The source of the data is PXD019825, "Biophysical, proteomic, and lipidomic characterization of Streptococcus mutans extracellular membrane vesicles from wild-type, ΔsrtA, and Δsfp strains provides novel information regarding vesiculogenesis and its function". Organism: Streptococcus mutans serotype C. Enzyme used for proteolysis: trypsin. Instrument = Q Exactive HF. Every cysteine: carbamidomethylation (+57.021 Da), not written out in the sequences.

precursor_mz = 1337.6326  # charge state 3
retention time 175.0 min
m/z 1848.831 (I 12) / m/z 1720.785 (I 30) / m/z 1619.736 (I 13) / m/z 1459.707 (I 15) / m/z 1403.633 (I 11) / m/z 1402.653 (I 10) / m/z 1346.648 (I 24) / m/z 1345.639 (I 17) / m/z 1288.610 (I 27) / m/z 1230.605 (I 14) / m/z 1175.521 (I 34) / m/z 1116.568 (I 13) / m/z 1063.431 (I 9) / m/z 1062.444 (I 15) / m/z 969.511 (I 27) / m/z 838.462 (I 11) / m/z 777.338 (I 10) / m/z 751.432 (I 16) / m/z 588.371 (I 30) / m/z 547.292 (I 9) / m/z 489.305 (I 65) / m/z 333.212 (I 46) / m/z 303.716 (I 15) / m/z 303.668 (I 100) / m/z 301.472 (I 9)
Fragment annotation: y3 = 333.212 | y5 = 489.305 | b5 = 547.292 | y6 = 588.371 | y7 = 751.432 | b7 = 777.338 | y8 = 838.462 | y9 = 969.511 | b10 = 1062.444 | y10 = 1116.568 | b11 = 1175.521 | y11 = 1230.605 | b12 = 1288.610 | y12 = 1345.639 | y12 isotope = 1346.648 | b13 = 1402.653 | y16 = 1848.831
Assignment: AKEAFDDNGNIINQGTVDFLETCLDNFMSYVGVVSK
How sure: fairly high
Modified residues: only the fixed ones
Molecular formula: C175H268N44O60S2
Theoretical neutral mass: 4009.8714 Da
Error: +1.1 ppm
Share of listed intensity explained: 65%
Backbone bonds with an ion: 16 of 35
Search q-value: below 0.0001
Source protein: NAD(P)H-dependent oxidoreductase (IGS65_002795, A0AAX1K3Y3)
Position in protein: 146-181
Species: Streptococcus mutans
Order not shown by the fragments: A1-F5, N8-N10, Q14-L20, E21-L24, G32-V33, V34-K36